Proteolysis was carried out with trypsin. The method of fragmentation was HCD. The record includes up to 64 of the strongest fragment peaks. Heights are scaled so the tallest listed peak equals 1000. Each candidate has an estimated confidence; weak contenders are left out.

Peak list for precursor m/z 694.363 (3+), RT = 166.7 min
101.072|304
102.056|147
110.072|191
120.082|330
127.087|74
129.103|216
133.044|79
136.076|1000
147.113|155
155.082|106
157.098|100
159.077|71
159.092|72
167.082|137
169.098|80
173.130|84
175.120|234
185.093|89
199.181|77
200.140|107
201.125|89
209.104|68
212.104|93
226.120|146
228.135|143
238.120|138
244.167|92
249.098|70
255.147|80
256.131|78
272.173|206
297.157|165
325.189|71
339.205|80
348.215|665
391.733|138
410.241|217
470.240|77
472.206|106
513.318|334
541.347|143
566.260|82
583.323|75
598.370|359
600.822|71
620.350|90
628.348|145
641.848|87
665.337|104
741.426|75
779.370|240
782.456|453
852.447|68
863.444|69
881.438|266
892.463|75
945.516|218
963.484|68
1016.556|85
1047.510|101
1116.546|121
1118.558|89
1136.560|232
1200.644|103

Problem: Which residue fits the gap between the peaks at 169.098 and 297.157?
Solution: A residue mass of 128.059, that of glutamine (Q), matches the observed gap of 128.059.

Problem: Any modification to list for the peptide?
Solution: None to report.

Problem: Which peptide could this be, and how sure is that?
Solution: APQLPGTSEPSAYSPGGLVPR 99%

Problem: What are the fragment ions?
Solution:
175.120  y1
272.173  y2
541.347  y5
598.370  y6
348.215  y7(2+)
782.456  y8
391.733  y8(2+)
945.516  y9
1016.556  y10
1200.644  y12
600.822  y12(2+)
169.098  b2
297.157  b3
410.241  b4
881.438  b9
1136.560  b12
255.147  y2-17
1047.510  b11-18
1118.558  b12-18
127.087  int. PG-28
155.082  int. PG
157.098  int. PS-28
159.077  int. GT
167.082  int. PS-18
185.093  int. PS
212.104  int. PGG
226.120  int. PQ
228.135  int. GGL
238.120  int. PGT-18
256.131  int. PGT
325.189  int. PGGL
339.205  int. PQL
472.206  int. PGTSE
101.072  immonium Q
102.056  immonium E
136.076  immonium Y